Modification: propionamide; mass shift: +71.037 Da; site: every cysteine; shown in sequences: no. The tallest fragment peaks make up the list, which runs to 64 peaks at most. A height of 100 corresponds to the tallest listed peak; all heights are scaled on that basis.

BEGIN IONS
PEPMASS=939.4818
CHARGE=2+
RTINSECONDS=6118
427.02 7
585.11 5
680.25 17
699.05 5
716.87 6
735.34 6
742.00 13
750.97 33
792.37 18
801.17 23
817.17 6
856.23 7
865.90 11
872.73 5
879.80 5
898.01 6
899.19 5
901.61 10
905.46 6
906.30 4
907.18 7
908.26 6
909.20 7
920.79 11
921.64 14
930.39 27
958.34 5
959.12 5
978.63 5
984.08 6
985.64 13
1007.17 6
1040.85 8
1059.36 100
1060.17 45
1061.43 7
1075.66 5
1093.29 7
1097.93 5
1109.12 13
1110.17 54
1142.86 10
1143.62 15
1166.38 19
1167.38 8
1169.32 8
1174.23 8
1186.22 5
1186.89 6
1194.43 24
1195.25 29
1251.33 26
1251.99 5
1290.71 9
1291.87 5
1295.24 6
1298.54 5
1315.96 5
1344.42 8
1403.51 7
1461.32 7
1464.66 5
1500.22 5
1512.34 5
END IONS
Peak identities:
- 985.64: y9
- 1143.62: y11
- 1290.71: y12
- 750.97: y14++
- 735.34: b6
- 792.37: b7
- 742.00: y14-H2O++
- 1075.66: b10-H2O
- 930.39: parent-H2O++
- 1291.87: y12 isotope
Putative IDs:
  YLTPIFGTEASDEPLPK - 0.99
Source protein: Glutamate decarboxylase (CPZ25_017700, A0A4P9CDW7) | Residues: 15-31 | Precursor neutral mass: 1876.949 Da

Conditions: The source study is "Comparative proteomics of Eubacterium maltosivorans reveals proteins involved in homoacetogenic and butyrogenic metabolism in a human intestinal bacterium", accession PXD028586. Sample from Eubacterium maltosivorans. Digest: trypsin. Spectra from LTQ Orbitrap, fragmentation method CID. Fragment masses are of low resolution, good to about 0.5 m/z.